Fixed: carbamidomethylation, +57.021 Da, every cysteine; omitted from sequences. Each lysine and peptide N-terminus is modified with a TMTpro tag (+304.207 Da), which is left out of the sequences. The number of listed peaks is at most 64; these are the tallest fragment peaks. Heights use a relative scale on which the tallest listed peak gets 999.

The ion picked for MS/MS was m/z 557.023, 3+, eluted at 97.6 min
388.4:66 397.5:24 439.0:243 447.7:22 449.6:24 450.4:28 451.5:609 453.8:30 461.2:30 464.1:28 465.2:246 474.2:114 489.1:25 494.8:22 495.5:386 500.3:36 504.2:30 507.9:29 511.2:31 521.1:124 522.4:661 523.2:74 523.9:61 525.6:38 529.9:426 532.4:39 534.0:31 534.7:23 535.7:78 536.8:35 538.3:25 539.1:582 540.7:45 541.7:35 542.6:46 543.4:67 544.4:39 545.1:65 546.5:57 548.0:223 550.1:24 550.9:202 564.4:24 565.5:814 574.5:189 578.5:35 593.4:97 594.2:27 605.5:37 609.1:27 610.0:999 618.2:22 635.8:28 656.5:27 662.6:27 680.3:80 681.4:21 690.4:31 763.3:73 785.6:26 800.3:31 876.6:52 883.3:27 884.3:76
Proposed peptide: VPYVIISAAK
Reliability: 0.99
Modified residues: only the fixed ones
Chemical formula: C67[13C]14H135N13[15N]4O19
Calculated mass: 1668.0471 Da
Bond coverage: 5 of 9
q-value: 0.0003
Protein: DNA polymerase delta catalytic subunit (POLD1, P28340)
Species: Homo sapiens
Residues the ladder does not order: V1-I5
Peak identities: 439.0 is b5^2, 451.5 is y1, 495.5 is b6^2, 522.4 is y2, 523.2 is y2 isotope, 529.9 is b7-18^2, 539.1 is b7^2, 550.9 is parent-18^3, 565.5 is b8-18^2, 574.5 is b8^2, 593.4 is y3, 594.2 is y3 isotope, 610.0 is b9^2, 680.3 is y4, 681.4 is y4 isotope, 876.6 is b5

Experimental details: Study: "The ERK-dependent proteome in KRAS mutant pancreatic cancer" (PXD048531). Sampled organism(s): Homo sapiens. The study maps ERK-dependent protein and phosphosite changes in KRAS mutant pancreatic cancer cell lines treated with the selective ERK1/2 inhibitor SCH772984 or DMSO for 1 and 24 h. Each cell line forms one TMTpro 16-plex set (quadruplicates per condition and time), fractionated by high-pH reversed phase and analysed for global proteome and Fe-NTA/TiO2-enriched phosphoproteome. The sample: material: cultured cells; health: pancreatic ductal adenocarcinoma (KRAS mutant); extract: total peptides (global proteome); multiplexed conditions: SCH772984 1 uM vs vehicle (DMSO), 1 h and 24 h; fraction: 8. Cleavage enzyme: trypsin. The spectra come from Orbitrap Fusion Lumos, and fragmentation was by CID. Fragments were measured at unit resolution, so match them within 0.5 m/z.